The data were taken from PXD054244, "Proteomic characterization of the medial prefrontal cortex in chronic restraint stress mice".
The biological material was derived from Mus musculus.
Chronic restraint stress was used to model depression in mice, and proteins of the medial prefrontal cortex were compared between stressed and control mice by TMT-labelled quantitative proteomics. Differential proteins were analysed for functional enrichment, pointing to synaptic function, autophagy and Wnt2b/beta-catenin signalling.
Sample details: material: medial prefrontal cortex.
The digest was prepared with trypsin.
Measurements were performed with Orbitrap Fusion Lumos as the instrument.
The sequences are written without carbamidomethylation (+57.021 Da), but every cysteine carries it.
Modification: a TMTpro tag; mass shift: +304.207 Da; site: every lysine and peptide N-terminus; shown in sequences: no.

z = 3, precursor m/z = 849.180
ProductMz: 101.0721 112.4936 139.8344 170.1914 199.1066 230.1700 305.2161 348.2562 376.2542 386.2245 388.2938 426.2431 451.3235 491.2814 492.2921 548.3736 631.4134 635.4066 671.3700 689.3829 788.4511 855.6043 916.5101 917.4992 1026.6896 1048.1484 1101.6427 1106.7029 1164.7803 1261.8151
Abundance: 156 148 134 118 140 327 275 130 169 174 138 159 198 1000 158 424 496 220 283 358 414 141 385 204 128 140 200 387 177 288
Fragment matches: 451.3235: y1 | 548.3736: y2 | 635.4066: y3 | 1261.8151: y6 | 631.4134: y6^2+ | 376.2542: b1 | 491.2814: b2 | 689.3829: b4 | 788.4511: b5 | 916.5101: b6 | 671.3700: b4-H2O | 348.2562: a1 | 101.0721: imm Q | 305.2161: cleaved tag
Suggested sequence: ADPTVQLAPSPPKSPK
Reliability: confident
Modifications: only the fixed ones | Elemental formula: C97[13C]21H196N22[15N]6O32 | Theoretical neutral mass: 2544.5097 Da | Matched intensity: 63% | Cleavages seen: 9 of 15 | Protein match: Protein piccolo (Pclo, Q9QYX7) | Residues: 3536-3551 | Taxon: Mus musculus | Observed mass: 2544.518 Da